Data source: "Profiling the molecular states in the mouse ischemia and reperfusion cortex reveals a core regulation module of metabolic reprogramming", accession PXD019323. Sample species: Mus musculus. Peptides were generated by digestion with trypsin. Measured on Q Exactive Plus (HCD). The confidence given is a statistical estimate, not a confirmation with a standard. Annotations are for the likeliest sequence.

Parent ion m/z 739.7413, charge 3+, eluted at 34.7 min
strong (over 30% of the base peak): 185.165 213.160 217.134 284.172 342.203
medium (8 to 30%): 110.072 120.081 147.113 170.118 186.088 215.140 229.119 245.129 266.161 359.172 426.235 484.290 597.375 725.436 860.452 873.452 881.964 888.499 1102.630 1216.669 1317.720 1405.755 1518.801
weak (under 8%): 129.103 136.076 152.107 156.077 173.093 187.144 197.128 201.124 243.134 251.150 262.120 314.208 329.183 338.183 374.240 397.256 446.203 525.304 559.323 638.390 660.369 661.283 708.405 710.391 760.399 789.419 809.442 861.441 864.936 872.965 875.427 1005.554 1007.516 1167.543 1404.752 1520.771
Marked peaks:
m/z 110.072: imm. H
m/z 120.081: imm. F
m/z 129.103: y1-H2O
m/z 136.076: imm. Y
m/z 147.113: y1
m/z 185.165: a2
m/z 201.124: internal LS
m/z 213.160: b2
m/z 215.140: internal EI-CO
m/z 217.134: internal PF-CO
m/z 229.119: internal VE
m/z 243.134: internal EI
m/z 245.129: internal PF
m/z 251.150: internal IH
m/z 262.120: internal FN
m/z 266.161: y2-H2O
m/z 284.172: y2
m/z 314.208: a3
m/z 329.183: internal NK(+86.04)
m/z 338.183: internal SIH
m/z 342.203: b3
m/z 359.172: internal PFN
m/z 397.256: y3
m/z 446.203: internal PFNS
m/z 484.290: y4
m/z 597.375: y5
m/z 708.405: y6-NH3
m/z 725.436: y6
m/z 872.965: y14-H2O²⁺
m/z 873.452: y14-NH3²⁺
m/z 881.964: y14²⁺
m/z 888.499: y7
m/z 1102.630: y8
m/z 1216.669: y9
m/z 1317.720: y10
m/z 1404.752: y11
m/z 1405.755: y11 13C
m/z 1518.801: y12
Rank 1: IVEIPFNSTNK(+86.04)YQLSIHK
Certainty: 90%
Other candidates: nothing close
Calculated monoisotopic mass: 2216.1841 Da
Error: +8.1 ppm
Share of listed intensity explained: 80%
Bond coverage: 15 of 17
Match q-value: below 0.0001
Taxon: Mus musculus
Measured neutral mass: 2216.202 Da